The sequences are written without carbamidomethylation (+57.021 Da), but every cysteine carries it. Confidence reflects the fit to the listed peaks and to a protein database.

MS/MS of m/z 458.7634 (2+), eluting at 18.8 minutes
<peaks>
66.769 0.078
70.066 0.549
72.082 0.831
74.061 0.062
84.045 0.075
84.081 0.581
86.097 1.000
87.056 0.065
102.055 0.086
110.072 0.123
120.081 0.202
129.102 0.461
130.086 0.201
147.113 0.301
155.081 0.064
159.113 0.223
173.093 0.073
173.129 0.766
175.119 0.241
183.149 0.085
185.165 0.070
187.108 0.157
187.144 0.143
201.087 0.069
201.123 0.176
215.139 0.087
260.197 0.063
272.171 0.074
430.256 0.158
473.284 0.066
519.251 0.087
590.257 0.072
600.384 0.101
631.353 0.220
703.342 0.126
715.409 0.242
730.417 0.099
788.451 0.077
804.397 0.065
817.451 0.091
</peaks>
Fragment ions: 72.08 immonium V, 74.06 immonium T, 84.05 immonium Q-NH3, 159.11 a2, 175.12 y1, 187.11 b2, 473.28 y4, 631.35 y6, 730.42 y7, 817.45 y8
What it could be:
- VSVGTAQVR: 99%
Molecular formula: C38H69N13O13
Matched intensity: 25%
Bonds covered: 5 of 8
Protein's organism: Myxococcus xanthus

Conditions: Sample origin: Myxococcus xanthus DK 1622. Recorded for this sample: strain: DK1622 derivative. The proteins underwent trypsin digestion. Data were collected on Q Exactive.